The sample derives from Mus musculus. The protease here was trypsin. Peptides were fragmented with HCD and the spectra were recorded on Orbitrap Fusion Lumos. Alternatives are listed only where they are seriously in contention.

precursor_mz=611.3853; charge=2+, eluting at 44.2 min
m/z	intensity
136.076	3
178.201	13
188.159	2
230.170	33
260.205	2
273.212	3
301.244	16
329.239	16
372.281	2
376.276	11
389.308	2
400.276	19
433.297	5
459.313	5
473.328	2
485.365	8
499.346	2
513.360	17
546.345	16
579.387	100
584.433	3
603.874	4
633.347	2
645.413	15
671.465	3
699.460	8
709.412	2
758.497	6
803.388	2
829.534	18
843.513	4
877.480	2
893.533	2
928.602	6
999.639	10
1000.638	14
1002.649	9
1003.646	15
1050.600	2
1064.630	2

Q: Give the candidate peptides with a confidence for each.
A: [TMT6plex]-VAIVSM[Oxidation]K[TMT6plex] (prob. 98%)

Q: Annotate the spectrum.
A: whole tag = 230.170, a1 = 301.244, b1 = 329.239, a2 = 372.281, y1 = 376.276, b2 = 400.276, y2-CH4SO = 459.313, a3 = 485.365, b3 = 513.360, y3-CH4SO = 546.345, prec-CH4SO++ = 579.387, y4-CH4SO = 645.413, a5 = 671.465, b5 = 699.460, y4 = 709.412, y5-CH4SO = 758.497, y6-CH4SO = 829.534, y6 = 893.533

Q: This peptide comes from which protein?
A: Bifunctional UDP-N-acetylglucosamine 2-epimerase/N-acetylmannosamine kinase (Gne, Q91WG8), residues 421 to 427.

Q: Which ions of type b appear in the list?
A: b1, b2, b3 and b5.

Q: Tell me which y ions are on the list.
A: y1, y4 and y6.